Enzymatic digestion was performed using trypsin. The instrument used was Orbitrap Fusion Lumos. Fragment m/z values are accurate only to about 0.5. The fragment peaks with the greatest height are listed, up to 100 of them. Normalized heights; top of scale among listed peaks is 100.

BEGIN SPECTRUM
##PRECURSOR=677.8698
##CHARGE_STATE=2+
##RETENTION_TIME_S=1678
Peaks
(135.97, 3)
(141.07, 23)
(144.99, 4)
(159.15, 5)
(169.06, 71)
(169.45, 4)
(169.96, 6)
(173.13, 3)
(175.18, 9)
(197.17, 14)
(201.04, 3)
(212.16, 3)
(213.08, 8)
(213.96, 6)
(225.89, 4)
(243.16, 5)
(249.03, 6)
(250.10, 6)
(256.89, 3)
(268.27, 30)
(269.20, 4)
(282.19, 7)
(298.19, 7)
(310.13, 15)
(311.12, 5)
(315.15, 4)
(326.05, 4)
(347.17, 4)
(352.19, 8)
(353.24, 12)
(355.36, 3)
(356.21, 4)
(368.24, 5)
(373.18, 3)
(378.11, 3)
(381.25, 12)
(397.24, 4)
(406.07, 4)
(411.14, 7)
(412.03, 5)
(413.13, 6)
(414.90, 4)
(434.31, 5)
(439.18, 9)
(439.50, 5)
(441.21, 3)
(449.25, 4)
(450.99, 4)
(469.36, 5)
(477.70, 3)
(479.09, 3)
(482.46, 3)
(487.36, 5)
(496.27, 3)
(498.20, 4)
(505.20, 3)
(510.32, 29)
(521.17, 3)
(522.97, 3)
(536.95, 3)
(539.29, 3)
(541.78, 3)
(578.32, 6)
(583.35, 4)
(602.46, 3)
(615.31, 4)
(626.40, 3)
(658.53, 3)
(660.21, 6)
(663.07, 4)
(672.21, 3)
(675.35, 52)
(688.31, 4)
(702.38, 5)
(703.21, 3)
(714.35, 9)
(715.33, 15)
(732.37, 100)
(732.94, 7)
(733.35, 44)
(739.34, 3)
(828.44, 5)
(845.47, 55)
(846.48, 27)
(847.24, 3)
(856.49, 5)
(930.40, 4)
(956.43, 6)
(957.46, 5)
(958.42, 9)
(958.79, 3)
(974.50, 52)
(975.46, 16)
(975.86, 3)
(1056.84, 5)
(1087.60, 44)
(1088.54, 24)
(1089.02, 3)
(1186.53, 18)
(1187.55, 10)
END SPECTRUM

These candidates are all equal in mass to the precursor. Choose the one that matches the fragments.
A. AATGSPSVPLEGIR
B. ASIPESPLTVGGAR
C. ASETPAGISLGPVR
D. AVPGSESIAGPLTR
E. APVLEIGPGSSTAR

E: APVLEIGPGSSTAR. The matched b and y ions number 1 for A, 3 for B, 3 for C, 4 for D and 16 for E.

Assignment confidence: 99%
Annotation: 141.07 [a(2)], 169.06 [b(2)], 175.18 [y(1)], 268.27 [b(3)], 347.17 [y(3)], 353.24 [a(4)], 381.25 [b(4)], 434.31 [y(4)], 510.32 [b(5)], 578.32 [y(6)], 675.35 [y(7)], 714.35 [y(8)-H2O], 715.33 [y(8)-NH3], 732.37 [y(8)], 828.44 [y(9)-NH3], 845.47 [y(9)], 846.48 [y(9) 13C], 974.50 [y(10)], 975.46 [y(10) 13C], 1087.60 [y(11)], 1088.54 [y(11) 13C], 1186.53 [y(12)], 1187.55 [y(12) 13C]